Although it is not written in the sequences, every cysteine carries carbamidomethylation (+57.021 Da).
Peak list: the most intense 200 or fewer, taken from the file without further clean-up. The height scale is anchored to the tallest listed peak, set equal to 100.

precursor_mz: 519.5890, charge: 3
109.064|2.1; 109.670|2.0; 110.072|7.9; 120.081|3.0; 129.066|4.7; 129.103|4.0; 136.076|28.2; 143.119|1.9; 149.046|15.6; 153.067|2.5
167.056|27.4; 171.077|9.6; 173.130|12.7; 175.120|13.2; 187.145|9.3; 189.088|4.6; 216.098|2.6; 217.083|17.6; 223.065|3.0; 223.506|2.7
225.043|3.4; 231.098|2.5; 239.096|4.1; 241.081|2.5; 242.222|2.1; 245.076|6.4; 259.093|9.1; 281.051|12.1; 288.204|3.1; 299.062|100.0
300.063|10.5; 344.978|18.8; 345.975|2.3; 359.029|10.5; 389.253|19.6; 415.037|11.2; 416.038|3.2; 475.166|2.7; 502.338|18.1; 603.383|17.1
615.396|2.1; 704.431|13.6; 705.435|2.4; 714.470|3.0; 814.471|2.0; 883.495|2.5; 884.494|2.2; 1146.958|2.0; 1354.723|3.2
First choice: TDEEYSQTTLTLR (0.99)
PTMs: none
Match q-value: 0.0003
Protein: K Homology domain-containing protein (SMACR_00067, A0A8S8ZHL5)
Protein positions: 41-53
Taxon: Sordaria macrospora
Measured neutral mass: 1555.745 Da
Peak labels: imm. Y = 136.076, y3 = 389.253, y4 = 502.338, b2 = 217.083, y5 = 603.383, y6 = 704.431, y1 = 175.120, a2 = 189.088, y2 = 288.204, b4 = 475.166, y6 13C = 705.435

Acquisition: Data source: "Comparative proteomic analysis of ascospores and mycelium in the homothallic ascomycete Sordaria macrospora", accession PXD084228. In terms of species, the sample is from Sordaria macrospora. enzyme=trypsin. Setup: Q Exactive HF, HCD.